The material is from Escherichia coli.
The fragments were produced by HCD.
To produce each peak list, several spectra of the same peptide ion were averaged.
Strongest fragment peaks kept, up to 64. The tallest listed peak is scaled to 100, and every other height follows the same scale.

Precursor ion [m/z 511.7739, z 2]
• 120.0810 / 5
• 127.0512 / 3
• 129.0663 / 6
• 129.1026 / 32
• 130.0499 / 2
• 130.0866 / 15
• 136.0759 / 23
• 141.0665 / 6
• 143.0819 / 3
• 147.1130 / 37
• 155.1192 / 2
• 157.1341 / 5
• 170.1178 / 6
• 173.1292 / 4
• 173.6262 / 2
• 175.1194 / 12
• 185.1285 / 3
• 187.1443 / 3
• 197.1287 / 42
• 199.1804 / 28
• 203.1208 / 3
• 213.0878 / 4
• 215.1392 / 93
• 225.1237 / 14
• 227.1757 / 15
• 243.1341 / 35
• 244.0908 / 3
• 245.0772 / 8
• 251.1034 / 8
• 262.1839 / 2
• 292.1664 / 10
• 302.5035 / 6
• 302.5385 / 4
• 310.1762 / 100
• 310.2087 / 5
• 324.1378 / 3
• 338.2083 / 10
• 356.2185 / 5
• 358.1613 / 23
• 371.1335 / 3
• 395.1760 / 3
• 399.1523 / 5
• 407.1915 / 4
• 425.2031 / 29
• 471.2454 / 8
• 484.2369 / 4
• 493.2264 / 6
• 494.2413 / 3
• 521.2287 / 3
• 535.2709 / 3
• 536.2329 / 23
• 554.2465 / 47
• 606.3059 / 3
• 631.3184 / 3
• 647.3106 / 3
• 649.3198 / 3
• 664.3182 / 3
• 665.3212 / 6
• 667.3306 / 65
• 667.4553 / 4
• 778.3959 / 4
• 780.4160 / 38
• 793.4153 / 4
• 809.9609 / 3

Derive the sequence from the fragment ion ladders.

Precursor record: m/z 511.7739 | charge 2+ | neutral mass 1021.533 Da.

Reading from the C-terminal end, the y series starts at water plus a proton (19.018):
y1 147.1130: +128.0952 = K
y2 310.1762: +163.0632 = Y
y3 425.2031: +115.0269 = D
y4 554.2465: +129.0434 = E
y5 667.3306: +113.0841 = L/I
y6 780.4160: +113.0854 = L/I
From the last y ion up to MH+: 242.12 = a mass that would fit E + L/I, or K + N

b ladder, read from the N-terminal end, beginning with a proton (1.007):
b2 243.1341: +242.1268 = a mass that would fit E + L/I, or K + N
b3 356.2185: +113.0844 = L/I

Together the steps give <gap 242.1268>LLEDYK, with each open stretch written as its mass. Read L as L or I.

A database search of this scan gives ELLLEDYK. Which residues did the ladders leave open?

Gap 242.1268 -> EL (242.127)
Its calculated mass is 1021.533 Da, and the precursor gives 1021.533.

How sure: near certain
Assignments:
129.1026	y1-H2O
130.0866	y1-NH3
136.0759	imm Y
147.1130	y1
199.1804	internal LL-CO
215.1392	a2
225.1237	b2-H2O
227.1757	internal LL
243.1341	b2
245.0772	internal ED
292.1664	y2-H2O
310.1762	y2
338.2083	b3-H2O
356.2185	b3
358.1613	internal LED
407.1915	y3-H2O
425.2031	y3
471.2454	internal LLED
521.2287	internal LEDY
536.2329	y4-H2O
554.2465	y4
649.3198	y5-H2O
667.3306	y5
780.4160	y6